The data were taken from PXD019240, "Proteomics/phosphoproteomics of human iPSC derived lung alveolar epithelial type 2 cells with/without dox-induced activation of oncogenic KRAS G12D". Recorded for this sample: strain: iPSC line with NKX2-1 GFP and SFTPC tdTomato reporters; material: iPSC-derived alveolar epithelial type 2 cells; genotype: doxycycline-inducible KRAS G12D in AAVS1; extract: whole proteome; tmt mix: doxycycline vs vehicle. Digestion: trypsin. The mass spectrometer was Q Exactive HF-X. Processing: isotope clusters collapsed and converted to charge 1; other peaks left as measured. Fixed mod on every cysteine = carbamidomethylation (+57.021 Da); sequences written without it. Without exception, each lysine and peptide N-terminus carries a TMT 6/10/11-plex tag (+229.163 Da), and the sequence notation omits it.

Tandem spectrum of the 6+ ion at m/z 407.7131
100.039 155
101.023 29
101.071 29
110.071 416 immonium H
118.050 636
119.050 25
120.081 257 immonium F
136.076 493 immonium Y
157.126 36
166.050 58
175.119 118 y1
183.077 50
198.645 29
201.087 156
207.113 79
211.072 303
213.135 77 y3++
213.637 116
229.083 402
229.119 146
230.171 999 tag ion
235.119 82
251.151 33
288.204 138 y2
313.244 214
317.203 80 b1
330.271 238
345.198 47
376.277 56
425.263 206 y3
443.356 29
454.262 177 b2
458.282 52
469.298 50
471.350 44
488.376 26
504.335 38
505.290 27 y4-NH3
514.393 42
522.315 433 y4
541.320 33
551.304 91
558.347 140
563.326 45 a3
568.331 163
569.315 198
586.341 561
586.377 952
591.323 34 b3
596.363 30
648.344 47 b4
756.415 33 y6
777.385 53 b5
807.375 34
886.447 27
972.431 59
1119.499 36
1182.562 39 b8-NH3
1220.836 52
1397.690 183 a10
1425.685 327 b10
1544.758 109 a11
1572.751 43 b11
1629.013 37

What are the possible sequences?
{"SHHGEHERPEFIAYPHLR": "99%"}

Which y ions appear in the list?
y1, y2, y3, y4 and y6.

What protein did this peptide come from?
Cytochrome c oxidase subunit 6A1, mitochondrial (COX6A1, P12074), residues 61 to 78.

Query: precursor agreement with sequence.
Error in ppm: -0.1 (calculated m/z 407.7131).